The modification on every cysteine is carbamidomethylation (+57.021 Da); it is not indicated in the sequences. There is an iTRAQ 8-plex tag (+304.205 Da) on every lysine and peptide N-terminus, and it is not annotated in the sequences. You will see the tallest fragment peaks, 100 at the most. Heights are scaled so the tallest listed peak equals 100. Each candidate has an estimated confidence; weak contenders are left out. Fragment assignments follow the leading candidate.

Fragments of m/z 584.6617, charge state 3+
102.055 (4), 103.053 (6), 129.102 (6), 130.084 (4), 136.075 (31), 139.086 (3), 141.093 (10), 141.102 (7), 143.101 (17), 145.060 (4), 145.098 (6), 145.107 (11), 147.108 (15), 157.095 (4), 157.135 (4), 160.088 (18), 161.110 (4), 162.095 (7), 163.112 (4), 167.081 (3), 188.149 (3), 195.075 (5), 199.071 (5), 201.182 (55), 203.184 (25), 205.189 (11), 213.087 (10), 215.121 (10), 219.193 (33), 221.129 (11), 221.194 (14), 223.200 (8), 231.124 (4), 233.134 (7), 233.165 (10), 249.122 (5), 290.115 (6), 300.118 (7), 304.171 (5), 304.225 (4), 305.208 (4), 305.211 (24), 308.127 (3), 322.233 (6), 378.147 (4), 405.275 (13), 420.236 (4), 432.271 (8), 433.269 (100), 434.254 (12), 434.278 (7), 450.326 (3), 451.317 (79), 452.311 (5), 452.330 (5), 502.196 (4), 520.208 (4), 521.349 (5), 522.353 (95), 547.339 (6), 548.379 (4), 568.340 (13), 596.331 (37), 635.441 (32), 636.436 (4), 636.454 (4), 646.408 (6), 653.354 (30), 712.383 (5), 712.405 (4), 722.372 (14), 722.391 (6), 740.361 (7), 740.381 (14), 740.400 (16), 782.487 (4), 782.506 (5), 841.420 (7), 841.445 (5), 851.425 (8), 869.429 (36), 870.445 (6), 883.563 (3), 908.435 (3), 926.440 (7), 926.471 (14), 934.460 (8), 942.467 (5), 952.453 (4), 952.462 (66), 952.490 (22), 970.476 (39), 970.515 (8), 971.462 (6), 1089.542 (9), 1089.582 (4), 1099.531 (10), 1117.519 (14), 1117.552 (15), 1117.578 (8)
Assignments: 433.27 b1, 522.35 y2, 451.32 y1, 952.46 b6-H2O, 970.48 b6, 596.33 b2, 869.43 b5, 635.44 y3, 136.08 imm(Y), 653.35 b3, 305.21 cleaved tag, 1117.55 b7, 722.37 b4-H2O, 740.38 b4, 405.28 a1, 568.34 a2, 221.13 int TF-CO, 1099.53 b7-H2O, 1089.54 a7, 851.43 b5-H2O, 782.51 y4, 249.12 int TF, 102.06 imm(E), 145.06 int GS, 883.56 y5
Sequence: QYGSETFLAK
Reliability: 99%
Elemental formula: C66[13C]14H126N18[15N]2O23 | Calculated mass: 1750.9715 Da | Precursor error: -4.7 ppm | Bond coverage: 9 of 9 | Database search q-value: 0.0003 | Order taken from the database: none

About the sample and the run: The sample analysed here came from Mus musculus. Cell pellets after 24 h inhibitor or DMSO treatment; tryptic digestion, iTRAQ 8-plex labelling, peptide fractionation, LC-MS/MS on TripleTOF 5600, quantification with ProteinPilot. Experimental condition: material: cultured fibroblast cells; time: 24 h treatment; medium: DMEM with 10% fetal bovine serum; mixed in run: normal NIH-3T3 and Ras-transformed NIH-3T3 cells treated with vehicle (DMSO), geldanamycin, PU-H71 or pochoxime A. The protease used was trypsin. The measurements were made on TripleTOF 5600.